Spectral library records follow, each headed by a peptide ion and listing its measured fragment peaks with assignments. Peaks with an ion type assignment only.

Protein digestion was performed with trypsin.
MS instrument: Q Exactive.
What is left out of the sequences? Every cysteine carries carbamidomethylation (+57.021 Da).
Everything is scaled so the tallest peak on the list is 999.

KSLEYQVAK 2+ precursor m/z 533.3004
101.070 | 100 (immonium Q)
101.107 | 111 (a1)
129.102 | 999 (y1-H2O)
130.086 | 379 (y1-NH3)
136.075 | 246 (immonium Y)
147.112 | 423 (y1)
199.108 | 58 (b2-NH3)
200.139 | 70 (y2-H2O)
201.123 | 155 (y2-NH3)
218.149 | 154 (y2)
243.134 | 54 (int(LE))
292.129 | 227 (int(YQ))
317.218 | 154 (y3)
330.166 | 129 (int(SLE))
428.257 | 44 (y4-NH3)
458.262 | 57 (b4)
493.224 | 60 (int(SLEY))
608.333 | 126 (y5)
749.375 | 48 (b6)
850.456 | 108 (y7)
937.486 | 515 (y8)
Match probability: 99%

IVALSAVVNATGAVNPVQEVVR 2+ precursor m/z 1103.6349
175.119 | 50 (y1)
185.165 | 32 (a2)
213.160 | 62 (b2)
254.150 | 23 (int(ALS-H2O))
258.145 | 28 (int(SAV))
272.161 | 22 (int(ALS))
284.197 | 118 (b3)
325.188 | 40 (int(PVQ))
329.182 | 23 (int(TGAV))
343.199 | 27 (int(ALSA))
371.230 | 44 (int(VALS))
373.257 | 38 (y3)
502.300 | 26 (y4)
537.341 | 64 (b6-H2O)
555.351 | 103 (b6)
630.357 | 41 (y5)
636.409 | 40 (b7-H2O)
654.419 | 80 (b7)
826.480 | 270 (y7)
923.497 | 30 (y8-NH3)
938.574 | 24 (b10)
940.524 | 410 (y8)
1039.591 | 196 (y9)
1110.629 | 137 (y10)
1167.649 | 549 (y11)
1268.699 | 620 (y12)
1339.732 | 329 (y13)
1436.750 | 129 (y14-NH3)
1453.781 | 999 (y14)
1535.823 | 64 (y15-NH3)
1552.846 | 750 (y15)
1651.914 | 205 (y16)
1722.951 | 106 (y17)
1809.975 | 74 (y18)
Match probability: 99%

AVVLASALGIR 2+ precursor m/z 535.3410
86.097 | 999 (immonium L/I)
143.118 | 299 (a2)
158.093 | 25 (y1-NH3)
171.113 | 352 (b2)
175.119 | 222 (y1)
270.181 | 263 (b3)
271.178 | 22 (y2-NH3)
284.198 | 18 (int(VLA))
288.203 | 367 (y2)
328.199 | 44 (y3-NH3)
345.227 | 64 (y3)
355.236 | 28 (int(ALGI))
441.283 | 46 (y4-NH3)
458.310 | 65 (y4)
529.347 | 93 (y5)
616.379 | 449 (y6)
669.406 | 61 (y7-H2O)
687.416 | 946 (y7)
800.500 | 756 (y8)
899.569 | 411 (y9)
Match probability: 99%

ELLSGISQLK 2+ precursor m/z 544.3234
101.071 | 31 (immonium Q)
102.056 | 147 (a1)
129.103 | 373 (y1-H2O)
130.086 | 152 (y1-NH3)
147.113 | 346 (y1)
215.139 | 999 (a2)
225.123 | 117 (b2-H2O)
240.135 | 33 (int(LSG-H2O))
243.134 | 315 (b2)
258.145 | 139 (int(LSG))
260.197 | 138 (y2)
311.172 | 42 (int(ISQ-H2O))
329.182 | 43 (int(ISQ))
338.209 | 47 (b3-H2O)
371.229 | 106 (y3-NH3)
475.288 | 352 (y4)
588.365 | 31 (y5)
645.398 | 203 (y6)
732.428 | 654 (y7)
845.501 | 158 (y8)
924.518 | 41 (b9-NH3)
Match probability: 99%